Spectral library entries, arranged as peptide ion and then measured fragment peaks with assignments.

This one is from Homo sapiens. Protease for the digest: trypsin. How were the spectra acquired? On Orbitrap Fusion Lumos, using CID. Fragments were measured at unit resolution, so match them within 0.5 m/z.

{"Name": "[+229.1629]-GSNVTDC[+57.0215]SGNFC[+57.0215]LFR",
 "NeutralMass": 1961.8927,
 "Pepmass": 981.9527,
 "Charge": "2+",
 "peakList": [[346.20, 2, "a2"], [374.21, 2, "b2"], [376.27, 5], [460.22, 2, "a3"], [473.28, 10], [488.17, 16, "b3"], [489.22, 3, "b3 iso1"], [559.32, 11, "a4"], [570.39, 10, "b4-NH3"], [578.34, 3, "y4-NH3"], [587.28, 13, "b4"], [595.25, 3, "y4"], [618.14, 4], [644.52, 4], [660.33, 2, "a5"], [666.26, 4], [667.35, 54], [668.20, 7], [676.10, 2], [684.74, 10], [688.32, 10, "b5"], [706.40, 3], [731.50, 2], [733.33, 30], [742.43, 5, "y5"], [785.39, 4, "b6-H2O"], [786.35, 4], [790.39, 4], [802.52, 5], [803.50, 88, "b6"], [830.45, 8], [839.38, 5], [840.32, 5], [856.40, 2, "y6"], [872.34, 2], [913.30, 5], [914.11, 3], [927.85, 5], [933.96, 2], [935.35, 2], [936.53, 20], [941.83, 2], [946.25, 2], [949.34, 3], [950.98, 9], [958.20, 5], [958.86, 2], [959.83, 14], [960.91, 4], [963.42, 9, "b7"], [964.24, 4, "b7 iso1"], [964.92, 5], [966.62, 3], [967.35, 2], [973.25, 25, "precursor-H2O²⁺"], [986.68, 2], [1000.50, 7, "y8"], [1004.35, 4], [1050.46, 6, "b8"], [1105.51, 2], [1107.40, 3, "b9"], [1133.60, 17], [1142.47, 2, "y9-H2O"], [1143.38, 5, "y9-NH3"], [1159.94, 2], [1160.71, 100, "y9"], [1221.56, 9, "b10"], [1222.49, 2, "b10 iso1"], [1230.69, 13], [1231.74, 4], [1258.53, 2, "y10-NH3"], [1268.59, 7], [1275.52, 13, "y10"], [1276.57, 3, "y10 iso1"], [1296.73, 51], [1340.63, 2, "a11"], [1345.77, 2], [1362.67, 2], [1363.59, 2], [1368.69, 8, "b11"], [1376.56, 25, "y11"], [1377.63, 4, "y11 iso1"], [1393.64, 4], [1475.62, 6, "y12"], [1511.47, 2], [1528.67, 5, "b12"], [1589.68, 5, "y13"], [1634.76, 2], [1641.62, 7, "b13"], [1676.77, 5, "y14"], [1733.74, 6], [1787.76, 2], [1788.83, 9, "b14"], [1789.79, 3, "b14 iso1"], [1790.78, 4], [1804.73, 8], [1805.73, 12], [1806.77, 10], [1807.73, 20], [1808.96, 8]]}
Assignment confidence: secure

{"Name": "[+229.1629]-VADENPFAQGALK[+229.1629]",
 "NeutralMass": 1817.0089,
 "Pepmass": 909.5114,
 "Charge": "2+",
 "peakList": [[301.30, 4, "a1"], [329.27, 14, "b1"], [376.30, 29, "y1"], [400.21, 10, "b2"], [489.27, 13, "y2"], [515.29, 61, "b3"], [516.35, 8, "b3 iso1"], [560.31, 8, "y3"], [616.19, 5], [617.30, 36, "y4"], [620.33, 3], [629.72, 6], [644.27, 26, "b4"], [654.27, 5], [699.41, 4], [707.24, 3], [710.70, 5], [728.32, 11, "y5-NH3"], [730.37, 10, "a5"], [734.39, 3], [741.21, 4, "b5-NH3"], [745.38, 21, "y5"], [757.14, 4], [758.42, 58, "b5"], [775.45, 4], [786.06, 4], [790.31, 4], [791.26, 4], [796.68, 5], [800.66, 3], [802.49, 6], [809.65, 4], [813.46, 6], [816.40, 21, "y6"], [817.42, 6, "y6 iso1"], [828.88, 3], [830.09, 5], [830.90, 12], [832.43, 4], [838.57, 5], [845.31, 4], [846.69, 3], [847.42, 4], [848.30, 4], [855.80, 100], [857.48, 4], [859.14, 3], [861.48, 8], [870.20, 3], [873.40, 6], [877.47, 52], [879.28, 9], [880.01, 4], [881.38, 3], [882.44, 9], [883.98, 3], [886.17, 4], [886.94, 7], [887.75, 7], [888.80, 8], [891.27, 8], [892.04, 18], [892.71, 7], [893.56, 5], [894.32, 8], [900.33, 26, "precursor-H2O²⁺"], [901.00, 25], [963.60, 5, "y7"], [974.37, 5], [975.31, 4], [1002.42, 14, "b7"], [1060.62, 67, "y8"], [1061.83, 6], [1073.51, 20, "b8"], [1074.82, 5], [1085.73, 4], [1144.34, 3], [1157.59, 5, "y9-NH3"], [1174.81, 25, "y9"], [1201.54, 23, "b9"], [1258.61, 4, "b10"], [1285.85, 8], [1286.77, 5], [1303.67, 58, "y10"], [1304.67, 5, "y10 iso1"], [1329.62, 10, "b11"], [1346.07, 5], [1418.64, 12, "y11"], [1419.68, 5, "y11 iso1"], [1442.64, 18, "b12"], [1443.69, 8, "b12 iso1"], [1460.84, 5], [1489.78, 22, "y12"], [1490.58, 4], [1588.98, 6], [1645.80, 4], [1659.80, 30], [1660.84, 16], [1662.75, 8], [1663.76, 11]]}
Assignment confidence: secure

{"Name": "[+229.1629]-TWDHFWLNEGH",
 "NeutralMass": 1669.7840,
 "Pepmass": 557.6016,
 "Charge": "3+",
 "peakList": [[213.10, 9, "y2"], [230.17, 3], [288.15, 3], [324.07, 3, "y3-H2O"], [334.17, 6], [342.04, 3, "y3"], [362.49, 4], [371.39, 35], [376.30, 13], [377.25, 3], [385.41, 100, "b4²⁺"], [386.49, 3], [436.12, 3], [442.83, 3], [444.90, 18], [449.87, 15, "b5-H2O²⁺"], [451.86, 16, "y7²⁺"], [455.50, 3], [456.17, 16, "y4"], [457.14, 4, "y4 iso1"], [458.63, 40, "b5²⁺"], [459.28, 40], [463.83, 10], [473.38, 3], [477.36, 11], [478.44, 3], [487.20, 4], [490.57, 3], [493.42, 3], [496.83, 3], [499.26, 4, "b2-H2O"], [500.16, 5], [502.14, 3], [506.49, 3], [513.15, 9], [514.93, 4], [518.78, 3], [520.43, 18, "y8²⁺"], [521.46, 4], [525.10, 9], [526.43, 4], [527.26, 4], [528.09, 3], [529.99, 22], [532.10, 13], [534.03, 6], [535.69, 11], [536.64, 5], [538.08, 39], [540.30, 14], [542.62, 41], [543.95, 7], [546.01, 21], [548.81, 33], [551.75, 19], [569.23, 26, "y5"], [570.30, 9, "y5 iso1"], [571.38, 4], [586.28, 4], [590.45, 5], [592.12, 3], [594.37, 3], [600.26, 6], [608.59, 25, "b7²⁺"], [632.30, 34, "b3"], [633.40, 15, "b3 iso1"], [634.48, 3], [638.25, 6], [639.27, 3], [665.15, 7], [665.96, 14], [705.35, 5], [707.25, 3], [716.07, 7], [721.55, 9], [730.08, 34, "b9²⁺"], [730.94, 9], [738.29, 3], [740.31, 3], [744.91, 3], [748.79, 4], [749.79, 8, "b10-NH3²⁺ or b10-H2O²⁺"], [750.50, 6], [751.42, 4], [755.25, 47, "y6"], [756.26, 29, "y6 iso1"], [757.32, 7], [758.77, 69, "b10²⁺"], [767.42, 5], [768.19, 3], [769.34, 30, "b4"], [770.36, 14, "b4 iso1"], [771.47, 3], [806.52, 3], [827.46, 5], [902.39, 15, "y7"], [903.66, 17], [916.41, 5, "b5"], [917.34, 4], [1215.52, 3, "b7"]]}
Assignment confidence: secure

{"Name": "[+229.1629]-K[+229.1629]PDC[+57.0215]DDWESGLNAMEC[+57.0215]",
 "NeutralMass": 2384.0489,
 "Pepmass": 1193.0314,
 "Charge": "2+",
 "peakList": [[425.21, 6], [524.23, 4], [537.73, 6], [559.33, 6], [586.28, 4], [587.39, 44, "b1"], [588.23, 4, "b1 iso1"], [595.42, 14], [688.43, 4], [752.93, 10, "b8²⁺"], [787.14, 5], [792.51, 15], [793.46, 10], [796.37, 7], [798.35, 5], [799.50, 54, "b3"], [800.64, 6, "b3 iso1"], [813.87, 4], [814.79, 4], [815.65, 4], [823.37, 14], [824.88, 27, "b10²⁺"], [831.95, 14], [832.65, 5], [858.62, 5], [863.54, 5], [864.36, 4], [867.42, 12], [872.51, 16], [873.31, 7], [881.49, 32, "y8"], [917.09, 4], [922.50, 5], [929.90, 11], [931.53, 8, "a4"], [938.67, 62, "b12²⁺"], [947.18, 7], [952.49, 20], [960.06, 9], [965.23, 14], [967.09, 5], [969.47, 8], [970.36, 8], [974.16, 93, "b13²⁺"], [1025.60, 6], [1030.76, 10], [1039.66, 38, "b14²⁺"], [1073.49, 6], [1074.53, 29, "b5"], [1075.39, 10, "b5 iso1"], [1077.98, 11], [1083.44, 8], [1090.33, 6], [1092.03, 54], [1093.35, 6], [1095.23, 10], [1095.95, 7], [1104.14, 100, "b15²⁺"], [1113.57, 5], [1114.38, 5], [1118.73, 6], [1127.65, 67], [1130.42, 4], [1136.29, 5], [1138.62, 9], [1145.29, 12], [1147.33, 4], [1157.06, 9], [1160.31, 5], [1161.25, 18], [1162.31, 4], [1168.84, 4], [1170.27, 8], [1171.66, 5, "b6-H2O"], [1174.75, 5], [1175.52, 5], [1311.39, 5], [1375.70, 12, "b7"], [1504.72, 31, "b8"], [1505.95, 6], [1561.74, 12], [1562.71, 13], [1573.78, 6, "b9-H2O"], [1586.58, 8, "y13"], [1591.77, 12, "b9"], [1592.86, 4, "b9 iso1"], [1620.66, 6], [1640.73, 4], [1648.86, 8, "b10"], [1663.83, 4], [1674.06, 5], [1761.83, 21, "b11"], [1762.96, 15, "b11 iso1"], [1798.73, 14, "y15"], [1860.88, 10], [1861.90, 18], [1875.91, 5, "b12"], [1931.89, 7], [1932.93, 11], [1946.93, 6, "b13"]]}
Assignment confidence: secure